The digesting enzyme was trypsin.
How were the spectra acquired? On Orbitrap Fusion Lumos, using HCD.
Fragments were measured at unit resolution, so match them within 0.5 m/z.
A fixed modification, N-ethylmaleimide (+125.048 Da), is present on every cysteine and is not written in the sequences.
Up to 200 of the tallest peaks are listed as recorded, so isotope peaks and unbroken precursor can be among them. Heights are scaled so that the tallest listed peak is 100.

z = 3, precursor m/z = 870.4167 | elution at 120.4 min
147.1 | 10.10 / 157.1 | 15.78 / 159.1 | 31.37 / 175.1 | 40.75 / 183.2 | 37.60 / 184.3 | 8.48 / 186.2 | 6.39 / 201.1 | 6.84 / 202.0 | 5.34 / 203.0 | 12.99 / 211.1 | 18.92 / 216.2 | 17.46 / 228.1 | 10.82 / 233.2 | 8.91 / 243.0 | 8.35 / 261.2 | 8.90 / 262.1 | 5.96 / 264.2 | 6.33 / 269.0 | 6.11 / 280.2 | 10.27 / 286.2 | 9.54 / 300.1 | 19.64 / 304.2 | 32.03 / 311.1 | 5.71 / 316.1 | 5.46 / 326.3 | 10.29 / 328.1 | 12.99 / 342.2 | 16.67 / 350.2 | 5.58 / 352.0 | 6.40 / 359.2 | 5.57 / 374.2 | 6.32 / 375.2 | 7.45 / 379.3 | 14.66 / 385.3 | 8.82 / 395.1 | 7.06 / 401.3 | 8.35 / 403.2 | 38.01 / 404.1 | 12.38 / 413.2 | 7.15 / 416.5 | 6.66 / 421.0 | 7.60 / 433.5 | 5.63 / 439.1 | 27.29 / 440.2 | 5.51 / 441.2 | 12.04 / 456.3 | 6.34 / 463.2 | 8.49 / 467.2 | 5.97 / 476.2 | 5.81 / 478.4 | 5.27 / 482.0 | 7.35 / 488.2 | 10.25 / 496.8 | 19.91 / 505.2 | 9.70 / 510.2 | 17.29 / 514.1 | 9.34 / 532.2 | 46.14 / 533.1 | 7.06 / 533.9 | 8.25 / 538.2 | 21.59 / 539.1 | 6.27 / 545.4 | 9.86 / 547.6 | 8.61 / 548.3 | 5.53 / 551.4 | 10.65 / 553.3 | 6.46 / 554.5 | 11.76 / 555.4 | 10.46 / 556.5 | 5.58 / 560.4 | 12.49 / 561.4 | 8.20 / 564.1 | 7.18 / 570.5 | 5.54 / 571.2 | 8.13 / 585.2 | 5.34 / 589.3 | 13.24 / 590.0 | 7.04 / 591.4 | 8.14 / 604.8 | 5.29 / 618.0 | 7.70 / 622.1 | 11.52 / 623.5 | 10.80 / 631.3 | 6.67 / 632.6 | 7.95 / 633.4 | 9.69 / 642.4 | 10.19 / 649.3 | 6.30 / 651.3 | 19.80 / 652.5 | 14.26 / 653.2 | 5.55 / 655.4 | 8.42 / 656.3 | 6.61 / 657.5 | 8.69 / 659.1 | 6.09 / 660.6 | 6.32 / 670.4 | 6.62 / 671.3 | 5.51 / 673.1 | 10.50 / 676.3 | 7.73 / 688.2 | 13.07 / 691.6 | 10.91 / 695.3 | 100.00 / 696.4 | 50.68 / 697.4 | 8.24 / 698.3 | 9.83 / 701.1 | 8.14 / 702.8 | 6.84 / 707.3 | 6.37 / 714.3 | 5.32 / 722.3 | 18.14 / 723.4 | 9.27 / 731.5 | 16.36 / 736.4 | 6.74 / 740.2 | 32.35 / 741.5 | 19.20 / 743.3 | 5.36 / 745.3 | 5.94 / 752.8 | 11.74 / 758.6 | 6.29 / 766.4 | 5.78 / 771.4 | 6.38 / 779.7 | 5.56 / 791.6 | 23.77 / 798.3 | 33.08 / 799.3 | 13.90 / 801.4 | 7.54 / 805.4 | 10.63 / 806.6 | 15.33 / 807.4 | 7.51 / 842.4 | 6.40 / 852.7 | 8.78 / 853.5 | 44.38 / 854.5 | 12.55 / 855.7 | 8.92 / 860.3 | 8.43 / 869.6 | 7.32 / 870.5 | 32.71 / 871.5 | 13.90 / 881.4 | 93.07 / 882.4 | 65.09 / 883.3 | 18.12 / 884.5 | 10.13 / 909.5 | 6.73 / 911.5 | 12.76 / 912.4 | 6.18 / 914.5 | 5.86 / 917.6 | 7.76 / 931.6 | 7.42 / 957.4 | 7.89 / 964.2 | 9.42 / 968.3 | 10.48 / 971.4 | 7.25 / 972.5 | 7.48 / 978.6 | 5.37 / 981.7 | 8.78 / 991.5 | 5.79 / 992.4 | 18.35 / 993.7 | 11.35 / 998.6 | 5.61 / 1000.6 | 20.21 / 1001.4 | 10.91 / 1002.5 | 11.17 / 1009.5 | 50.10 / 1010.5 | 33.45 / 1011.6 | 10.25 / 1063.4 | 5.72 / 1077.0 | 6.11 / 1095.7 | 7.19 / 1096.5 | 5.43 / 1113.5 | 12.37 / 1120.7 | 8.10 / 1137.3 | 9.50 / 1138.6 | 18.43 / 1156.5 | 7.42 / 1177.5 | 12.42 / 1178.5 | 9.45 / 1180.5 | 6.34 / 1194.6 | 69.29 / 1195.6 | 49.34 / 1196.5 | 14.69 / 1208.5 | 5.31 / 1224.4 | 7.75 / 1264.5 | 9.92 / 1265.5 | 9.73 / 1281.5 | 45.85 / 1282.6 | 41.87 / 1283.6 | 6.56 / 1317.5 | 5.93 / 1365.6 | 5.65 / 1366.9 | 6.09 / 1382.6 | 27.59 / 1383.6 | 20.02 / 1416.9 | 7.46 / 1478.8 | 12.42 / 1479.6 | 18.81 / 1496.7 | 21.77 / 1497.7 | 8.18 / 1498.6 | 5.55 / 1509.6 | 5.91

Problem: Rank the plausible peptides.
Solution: SDPLCVLFLNTSGQQWYEVER (high)

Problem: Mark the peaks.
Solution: y1-H2O (157.1) | immonium W (159.1) | y1 or a2 (175.1) | b2 (203.0) | b3 (300.1) | y2 (304.2) | y3 (403.2) | y3 isotope (404.1) | b4 (413.2) | y6++ (441.2) | y7++ (505.2) | y4 (532.2) | y4 isotope (533.1) | y5 (695.3) | y5 isotope (696.4) | b6-H2O (722.3) | b6-H2O isotope (723.4) | b6 (740.2) | y13++ (805.4) | b7 (853.5) | b7 isotope (854.5) | y6 (881.4) | y6 isotope (882.4) | y7-H2O (991.5) | y7-NH3 (992.4) | b8 (1000.6) | b8 isotope (1001.4) | y7 (1009.5) | y7 isotope (1010.5) | b9 (1113.5) | y9-NH3 (1177.5) | y9-NH3 isotope (1178.5) | y9 (1194.6) | y9 isotope (1195.6) | y10 (1281.5) | y10 isotope (1282.6) | y11 (1382.6) | y11 isotope (1383.6) | y12 (1496.7) | y12 isotope (1497.7)

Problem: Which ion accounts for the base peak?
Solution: The m/z 695.3 peak is y5, meaning the last 5 residues (YEVER), charge 1+.

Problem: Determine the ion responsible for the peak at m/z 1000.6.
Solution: Identity of m/z 1000.6: b8 - the first 8 residues (SDPLCVLF), charge 1+.